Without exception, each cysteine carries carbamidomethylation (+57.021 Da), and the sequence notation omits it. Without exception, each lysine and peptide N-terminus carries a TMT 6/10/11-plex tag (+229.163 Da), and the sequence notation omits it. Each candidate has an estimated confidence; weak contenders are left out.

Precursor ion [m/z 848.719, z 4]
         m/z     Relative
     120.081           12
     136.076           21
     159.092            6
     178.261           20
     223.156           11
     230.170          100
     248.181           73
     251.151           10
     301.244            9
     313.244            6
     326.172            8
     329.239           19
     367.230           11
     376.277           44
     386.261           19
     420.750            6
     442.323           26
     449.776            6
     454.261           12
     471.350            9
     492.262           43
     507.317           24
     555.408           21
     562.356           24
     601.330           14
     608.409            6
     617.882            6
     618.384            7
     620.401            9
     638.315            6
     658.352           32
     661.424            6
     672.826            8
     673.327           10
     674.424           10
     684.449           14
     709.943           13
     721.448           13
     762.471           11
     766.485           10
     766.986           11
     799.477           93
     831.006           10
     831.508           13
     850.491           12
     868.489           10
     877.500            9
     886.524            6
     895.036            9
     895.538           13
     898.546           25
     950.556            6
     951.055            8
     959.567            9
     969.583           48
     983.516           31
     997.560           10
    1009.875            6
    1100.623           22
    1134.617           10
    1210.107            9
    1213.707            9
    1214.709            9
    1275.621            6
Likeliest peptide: HSFGPLDYESLQQELALKDTVWK 0.99
Modified residues: only the fixed ones; Matched intensity: 49%; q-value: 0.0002; Organism: Cricetulus griseus
Interpreted peaks: 120.081 -> F immonium; 136.076 -> Y immonium; 159.092 -> W immonium; 230.170 -> whole tag; 326.172 -> int(PLD); 367.230 -> b1; 376.277 -> y1; 454.261 -> b2; 492.262 -> b7 2+; 562.356 -> y2; 601.330 -> b3; 617.882 -> y6 2+; 618.384 -> y6 2+ isotope; 638.315 -> b9 2+; 658.352 -> b4; 661.424 -> y3; 672.826 -> b10-H2O 2+; 673.327 -> b10-H2O 2+ isotope; 674.424 -> y7 2+; 709.943 -> y8 2+; 762.471 -> y4; 766.485 -> y9 2+; 766.986 -> y9 2+ isotope; 831.006 -> y10 2+; 831.508 -> y10 2+ isotope; 868.489 -> b6; 877.500 -> y5; 886.524 -> y11-NH3 2+; 895.036 -> y11 2+; 895.538 -> y11 2+ isotope; 950.556 -> y12-NH3 2+; 951.055 -> y12-NH3 2+ isotope; 983.516 -> b7; 1275.621 -> b9

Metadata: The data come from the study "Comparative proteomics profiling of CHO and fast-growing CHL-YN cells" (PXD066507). The sample originates from Cricetulus griseus. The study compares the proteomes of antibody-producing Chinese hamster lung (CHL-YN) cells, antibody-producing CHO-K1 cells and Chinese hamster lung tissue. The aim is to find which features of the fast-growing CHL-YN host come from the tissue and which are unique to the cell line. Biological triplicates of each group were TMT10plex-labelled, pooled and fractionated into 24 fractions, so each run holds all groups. Experimental condition: tmt channels: CHO-K1-IgG cells, CHL-YN-IgG cells, lung tissue (triplicates); fraction: 12. The protein sample was treated with trypsin for digestion. MS2 spectra: HCD, acquired on Orbitrap Fusion Lumos.